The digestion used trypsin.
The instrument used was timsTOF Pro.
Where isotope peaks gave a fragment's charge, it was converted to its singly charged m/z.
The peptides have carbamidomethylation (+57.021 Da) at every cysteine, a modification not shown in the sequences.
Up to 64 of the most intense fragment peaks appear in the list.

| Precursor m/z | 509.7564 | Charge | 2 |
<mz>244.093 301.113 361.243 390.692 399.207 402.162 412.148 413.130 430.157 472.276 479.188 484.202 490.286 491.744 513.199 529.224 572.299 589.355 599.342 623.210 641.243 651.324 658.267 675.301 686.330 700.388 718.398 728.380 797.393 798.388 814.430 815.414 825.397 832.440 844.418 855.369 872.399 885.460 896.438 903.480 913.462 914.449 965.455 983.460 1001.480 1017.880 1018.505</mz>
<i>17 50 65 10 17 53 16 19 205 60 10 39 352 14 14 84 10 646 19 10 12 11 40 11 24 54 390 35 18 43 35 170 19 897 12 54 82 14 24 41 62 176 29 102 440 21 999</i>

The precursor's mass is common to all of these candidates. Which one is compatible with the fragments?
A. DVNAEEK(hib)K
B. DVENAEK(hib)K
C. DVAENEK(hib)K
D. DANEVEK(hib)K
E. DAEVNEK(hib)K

The answer is DANEVEK(hib)K, option D. b and y ions that find a matching peak: 6 for A, 6 for B, 6 for C, 11 for D and 7 for E.

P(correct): 0.90
Annotation:
361.243,y2
490.286,y3
589.355,y4
718.398,y5
832.440,y6
903.480,y7
301.113,b3
430.157,b4
529.224,b5
658.267,b6
872.399,b7
472.276,y3-H2O
700.388,y5-H2O
814.430,y6-H2O
815.414,y6-NH3
885.460,y7-H2O
412.148,b4-H2O
413.130,b4-NH3
641.243,b6-NH3
855.369,b7-NH3
402.162,a4
1018.505,parent
244.093,int(NE)